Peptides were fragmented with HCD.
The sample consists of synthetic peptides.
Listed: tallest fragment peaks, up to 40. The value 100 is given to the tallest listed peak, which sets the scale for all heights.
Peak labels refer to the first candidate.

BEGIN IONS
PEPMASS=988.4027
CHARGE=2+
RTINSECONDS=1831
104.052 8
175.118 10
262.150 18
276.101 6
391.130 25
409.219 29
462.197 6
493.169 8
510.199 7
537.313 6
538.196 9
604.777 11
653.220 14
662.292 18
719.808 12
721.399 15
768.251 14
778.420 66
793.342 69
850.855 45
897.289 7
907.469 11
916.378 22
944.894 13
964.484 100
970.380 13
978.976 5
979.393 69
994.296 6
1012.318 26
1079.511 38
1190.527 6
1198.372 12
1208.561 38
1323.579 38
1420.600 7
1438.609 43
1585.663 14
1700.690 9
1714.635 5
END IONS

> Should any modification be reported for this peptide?
Nope.

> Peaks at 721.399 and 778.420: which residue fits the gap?
The difference is 57.021, which corresponds to glycine (G), residue mass 57.021.

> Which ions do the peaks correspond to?
175.118: y1, 262.150: y2, 409.219: y3, 537.313: y4, 721.399: y6, 778.420: y7, 907.469: y8, 964.484: y9, 1079.511: y10, 1208.561: y11, 604.777: y11^2+, 1323.579: y12, 662.292: y12^2+, 1438.609: y13, 719.808: y13^2+, 1585.663: y14, 793.342: y14^2+, 1700.690: y15, 850.855: y15^2+, 916.378: y16^2+, 944.894: y17^2+, 276.101: b3, 391.130: b4, 538.196: b5, 653.220: b6, 768.251: b7, 897.289: b8, 1012.318: b9, 1198.372: b11, 1714.635: b16, 1190.527: y11-18, 1420.600: y13-18, 994.296: b9-18, 510.199: a5, 979.393: precursor-18^2+, 104.052: Imm-M

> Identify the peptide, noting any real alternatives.
SGMDFDDEDGEGPSKFSR, secure